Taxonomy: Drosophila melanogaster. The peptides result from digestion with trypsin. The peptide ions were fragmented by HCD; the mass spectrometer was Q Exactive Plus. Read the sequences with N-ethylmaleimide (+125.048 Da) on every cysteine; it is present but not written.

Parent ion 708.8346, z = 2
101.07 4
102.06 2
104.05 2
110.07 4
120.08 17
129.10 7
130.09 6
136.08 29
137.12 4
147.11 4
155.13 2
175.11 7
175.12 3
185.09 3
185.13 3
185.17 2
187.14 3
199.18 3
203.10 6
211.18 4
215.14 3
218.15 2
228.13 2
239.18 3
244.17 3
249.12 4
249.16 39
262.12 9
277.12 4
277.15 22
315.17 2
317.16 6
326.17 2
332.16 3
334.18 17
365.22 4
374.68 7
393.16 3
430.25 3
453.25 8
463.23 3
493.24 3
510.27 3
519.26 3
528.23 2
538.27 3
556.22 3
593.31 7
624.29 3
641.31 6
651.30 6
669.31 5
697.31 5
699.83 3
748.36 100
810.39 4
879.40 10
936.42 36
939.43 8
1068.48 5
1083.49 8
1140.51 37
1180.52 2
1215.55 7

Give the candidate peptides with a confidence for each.
- YLGFGMPSTSGSGR 0.99

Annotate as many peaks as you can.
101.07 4 ?
102.06 2 ?
104.05 2 imm. M
110.07 4 ?
120.08 17 imm. F
129.10 7 ?
130.09 6 ?
136.08 29 imm. Y
137.12 4 ?
147.11 4 ?
155.13 2 ?
175.11 7 ?
175.12 3 y1+
185.09 3 internal PS
185.13 3 ?
185.17 2 ?
187.14 3 ?
199.18 3 ?
203.10 6 ?
211.18 4 ?
215.14 3 ?
218.15 2 ?
228.13 2 ?
239.18 3 ?
244.17 3 ?
249.12 4 ?
249.16 39 a2+
262.12 9 internal GFG
277.12 4 ?
277.15 22 b2+
315.17 2 ?
317.16 6 ?
326.17 2 ?
332.16 3 ?
334.18 17 b3+
365.22 4 ?
374.68 7 y8++
393.16 3 internal GFGM
430.25 3 ?
453.25 8 ?
463.23 3 y5+
493.24 3 ?
510.27 3 a5+
519.26 3 ?
528.23 2 ?
538.27 3 b5+
556.22 3 ?
593.31 7 ?
624.29 3 ?
641.31 6 a6+
651.30 6 y7+
669.31 5 b6+
697.31 5 ?
699.83 3 prec-H2O++
748.36 100 y8+
810.39 4 ?
879.40 10 y9+
936.42 36 y10+
939.43 8 ?
1068.48 5 ?
1083.49 8 y11+
1140.51 37 y12+
1180.52 2 ?
1215.55 7 ?

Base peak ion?
Identity of m/z 748.36: y8+ - the last 8 residues (PSTSGSGR), charge 1+.

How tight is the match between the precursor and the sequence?
m/z (calc) = 708.8325; error = +3.0 ppm.

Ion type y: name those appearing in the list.
y1, y5, y7, y8, y9, y10, y11 and y12.